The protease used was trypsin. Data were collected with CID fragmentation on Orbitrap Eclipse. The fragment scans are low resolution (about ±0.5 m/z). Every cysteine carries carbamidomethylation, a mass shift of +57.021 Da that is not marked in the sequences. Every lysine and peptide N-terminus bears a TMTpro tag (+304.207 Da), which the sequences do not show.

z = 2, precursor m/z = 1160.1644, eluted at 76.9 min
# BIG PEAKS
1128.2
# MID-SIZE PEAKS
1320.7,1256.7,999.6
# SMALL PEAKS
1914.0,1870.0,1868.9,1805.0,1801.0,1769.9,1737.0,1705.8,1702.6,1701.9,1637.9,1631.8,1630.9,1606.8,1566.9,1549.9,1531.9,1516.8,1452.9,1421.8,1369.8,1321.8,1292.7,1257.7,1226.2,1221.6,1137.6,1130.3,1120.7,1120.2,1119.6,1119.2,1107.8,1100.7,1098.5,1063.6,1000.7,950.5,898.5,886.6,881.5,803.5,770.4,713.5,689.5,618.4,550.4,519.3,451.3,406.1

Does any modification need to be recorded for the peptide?
Yes, the peptide has oxidation on M6.

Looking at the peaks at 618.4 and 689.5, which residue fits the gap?
Gap of 71.1 observed, consistent with residue mass 71.0 for alanine (A).

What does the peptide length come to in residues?
16 residues.

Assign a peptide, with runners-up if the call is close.
1. TLVANM(ox)ITGVTQGYVK (prob. 99%)

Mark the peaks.
451.3 (y1) | 519.3 (b2) | 550.4 (y2) | 618.4 (b3) | 689.5 (b4) | 713.5 (y3) | 770.4 (y4) | 803.5 (b5) | 898.5 (y5) | 950.5 (b6) | 999.6 (y6) | 1000.7 (y6 13C) | 1063.6 (b7) | 1137.6 (y8-H2O) | 1221.6 (b9) | 1256.7 (y9) | 1257.7 (y9 13C) | 1320.7 (b10) | 1321.8 (b10 13C) | 1369.8 (y10) | 1421.8 (b11) | 1516.8 (y11) | 1531.9 (b12-H2O) | 1549.9 (b12) | 1630.9 (y12) | 1631.8 (y12 13C) | 1701.9 (y13) | 1769.9 (b14) | 1868.9 (b15) | 1870.0 (b15 13C) | 1914.0 (y15)